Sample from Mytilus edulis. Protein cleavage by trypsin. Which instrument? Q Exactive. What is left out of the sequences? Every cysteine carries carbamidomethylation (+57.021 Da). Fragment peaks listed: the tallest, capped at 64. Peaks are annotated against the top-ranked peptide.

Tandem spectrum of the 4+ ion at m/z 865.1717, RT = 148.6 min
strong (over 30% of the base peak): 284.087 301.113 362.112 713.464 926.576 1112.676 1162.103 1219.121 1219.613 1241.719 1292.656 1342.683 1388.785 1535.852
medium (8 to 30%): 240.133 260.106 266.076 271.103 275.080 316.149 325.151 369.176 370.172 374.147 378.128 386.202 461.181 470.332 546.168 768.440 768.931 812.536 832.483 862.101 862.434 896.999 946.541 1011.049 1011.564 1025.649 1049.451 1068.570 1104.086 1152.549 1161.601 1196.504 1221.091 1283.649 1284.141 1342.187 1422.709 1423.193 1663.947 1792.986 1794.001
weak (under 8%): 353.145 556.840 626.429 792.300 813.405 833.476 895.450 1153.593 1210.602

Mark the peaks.
301.113	b3
1292.656	y22^2+
1219.613	y21^2+ isotope
926.576	y8
1342.683	y23^2+ isotope
284.087	b3-17
1535.852	y13
1112.676	y10
1388.785	y12
1162.103	y20^2+ isotope
713.464	y6
1219.121	y21^2+
362.112	internal SNC
1241.719	y11
1342.187	y23^2+
1161.601	y20^2+
1104.086	y19^2+
862.434	y22^3+ isotope
812.536	y7
470.332	y4
1794.001	y15 isotope
1284.141	y22-17^2+
1068.570	y18^2+
275.080	internal NC
1663.947	y14
832.483	y14^2+
1792.986	y15
1011.049	y17^2+
1025.649	y9
260.106	internal CV
896.999	y15^2+
862.101	y22^3+
946.541	y16^2+
378.128	internal FDD
374.147	internal NCV
316.149	internal DIS
768.440	y13^2+
461.181	internal SNCV
1283.649	y22-18^2+
626.429	y5
556.840	y10^2+
1210.602	y21-17^2+

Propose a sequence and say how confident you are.
GQDISNCVFDDADEVEKFFESVNVSRPLLK
Match confidence: 0.99

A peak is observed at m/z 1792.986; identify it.
Assignment for m/z 1792.986: y15, i.e. the last 15 residues (EKFFESVNVSRPLLK), charge 1+.

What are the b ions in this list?
b3.